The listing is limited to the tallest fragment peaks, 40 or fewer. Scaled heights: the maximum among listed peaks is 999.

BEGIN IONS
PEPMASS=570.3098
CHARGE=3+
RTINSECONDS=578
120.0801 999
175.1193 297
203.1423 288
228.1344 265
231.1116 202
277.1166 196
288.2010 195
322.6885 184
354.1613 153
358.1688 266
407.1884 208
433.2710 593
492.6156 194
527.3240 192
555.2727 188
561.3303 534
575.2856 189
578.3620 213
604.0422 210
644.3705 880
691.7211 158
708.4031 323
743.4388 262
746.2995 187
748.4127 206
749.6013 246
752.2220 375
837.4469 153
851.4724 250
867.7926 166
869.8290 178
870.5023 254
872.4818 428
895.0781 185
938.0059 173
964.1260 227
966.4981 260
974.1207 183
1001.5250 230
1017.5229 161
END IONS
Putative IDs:
1) (tmtpro)-QQFEEVVQELR	confident
Mods: a TMTpro tag on the N-terminus
Formula: C69[13C]7H122N18[15N]2O24
Precursor mass error: -2.4 ppm
Intensity explained: 52%
Cleavages seen: 8 of 10
Protein match: Pleckstrin homology domain-containing family D member 1 (PLEKHD1, A6NEE1)
Position in protein: 199-209
Precursor neutral mass: 1707.908 Da
Order not shown by the fragments: V7-E9
Assigned peaks:
F immonium	120.0801
y(5)+	644.3705
b(1)+	433.2710
b(2)+	561.3303
y(7)+	872.4818
b(3)+	708.4031
y(1)+	175.1193
internal VQ	228.1344
y(6)+	743.4388
b(5)+	966.4981
y(8)+	1001.5250
internal FE	277.1166
y(2)+	288.2010
y(5)++	322.6885
b(4)+	837.4469

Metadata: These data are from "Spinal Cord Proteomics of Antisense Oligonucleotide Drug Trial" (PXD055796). The sample was prepared from Homo sapiens. The sample: run type: fraction series; material: spinal cord tissue; extract: high-pH reversed-phase peptide fraction; fraction: 54. The sample was digested using trypsin. Data were collected with HCD fragmentation on Orbitrap Astral.